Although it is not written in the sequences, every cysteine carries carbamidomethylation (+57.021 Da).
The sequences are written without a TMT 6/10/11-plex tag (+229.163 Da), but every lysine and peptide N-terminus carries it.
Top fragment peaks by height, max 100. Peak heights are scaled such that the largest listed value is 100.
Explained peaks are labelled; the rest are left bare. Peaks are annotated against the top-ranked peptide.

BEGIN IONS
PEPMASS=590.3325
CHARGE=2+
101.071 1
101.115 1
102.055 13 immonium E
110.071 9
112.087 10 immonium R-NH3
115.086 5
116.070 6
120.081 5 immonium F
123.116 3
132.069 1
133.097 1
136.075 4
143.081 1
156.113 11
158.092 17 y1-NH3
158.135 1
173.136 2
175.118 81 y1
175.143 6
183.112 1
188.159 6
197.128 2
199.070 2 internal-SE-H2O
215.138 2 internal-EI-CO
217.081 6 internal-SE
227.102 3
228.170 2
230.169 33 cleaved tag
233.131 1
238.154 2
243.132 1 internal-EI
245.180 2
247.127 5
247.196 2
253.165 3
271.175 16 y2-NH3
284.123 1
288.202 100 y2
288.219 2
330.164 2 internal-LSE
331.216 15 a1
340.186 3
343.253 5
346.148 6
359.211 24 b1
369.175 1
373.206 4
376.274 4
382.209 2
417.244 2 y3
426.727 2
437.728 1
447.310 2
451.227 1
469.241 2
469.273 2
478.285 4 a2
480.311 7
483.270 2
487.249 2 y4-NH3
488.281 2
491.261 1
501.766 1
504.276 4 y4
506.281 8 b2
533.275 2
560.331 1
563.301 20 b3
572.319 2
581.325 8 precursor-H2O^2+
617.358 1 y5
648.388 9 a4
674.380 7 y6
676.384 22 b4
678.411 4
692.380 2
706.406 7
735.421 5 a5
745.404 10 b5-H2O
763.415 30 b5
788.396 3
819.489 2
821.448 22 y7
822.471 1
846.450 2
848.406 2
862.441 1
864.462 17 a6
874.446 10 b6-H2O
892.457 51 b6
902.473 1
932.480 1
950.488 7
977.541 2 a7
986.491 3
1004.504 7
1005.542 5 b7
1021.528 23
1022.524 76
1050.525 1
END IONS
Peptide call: EFGLSEIR
Confidence: almost certain
Other contenders: none found
PTMs: only the fixed ones
Calculated mass: 1178.6498 Da
Mass error: +0.5 ppm
Matched intensity: 67%
Bonds covered: 7 of 7
From protein: HECT-type E3 ubiquitin transferase (NEMVEDRAFT_v1g125752, A7SP65)
Taxon: Nematostella vectensis
Neutral mass: 1178.650 Da
Residues whose order the peaks leave open: none

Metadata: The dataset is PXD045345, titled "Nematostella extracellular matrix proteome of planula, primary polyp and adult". The analysed material came from Nematostella vectensis. The proteins were cleaved with trypsin. Instrument used: Q Exactive.